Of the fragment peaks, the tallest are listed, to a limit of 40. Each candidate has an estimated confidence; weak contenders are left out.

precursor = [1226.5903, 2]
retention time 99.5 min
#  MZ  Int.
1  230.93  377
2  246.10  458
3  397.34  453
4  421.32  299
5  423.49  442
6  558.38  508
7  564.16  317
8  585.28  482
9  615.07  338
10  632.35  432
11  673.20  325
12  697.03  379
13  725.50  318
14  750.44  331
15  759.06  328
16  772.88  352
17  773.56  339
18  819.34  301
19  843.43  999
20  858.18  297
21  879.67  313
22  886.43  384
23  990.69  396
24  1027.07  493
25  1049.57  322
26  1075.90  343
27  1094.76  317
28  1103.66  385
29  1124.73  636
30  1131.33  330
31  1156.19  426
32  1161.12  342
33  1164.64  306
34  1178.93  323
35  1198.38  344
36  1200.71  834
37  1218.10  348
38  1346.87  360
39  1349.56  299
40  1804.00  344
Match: MNADAETASTDELLFAVDAAGIAR
Probability correct: 0.90
Modifications: none
Chemical formula: C103H166N28O39S
Error: +3.0 ppm
Matched intensity: 26%
Backbone bonds with an ion: 6 of 23
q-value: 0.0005
Fragment assignments: 246.10 = y2 or b2; 558.38 = y6; 632.35 = b6; 673.20 = y7 or y13++; 843.43 = y9; 990.69 = y10; 1103.66 = y11; 1161.12 = y23++; 1349.56 = b13

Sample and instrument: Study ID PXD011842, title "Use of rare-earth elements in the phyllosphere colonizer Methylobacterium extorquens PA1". Material from Methylorubrum extorquens PA1 was analysed. Sample conditions: strain: PA1; material: bacterial cells. The peptides result from digestion with trypsin. Run on Orbitrap Fusion, fragmented with HCD. Fragment masses are of low resolution, good to about 0.5 m/z.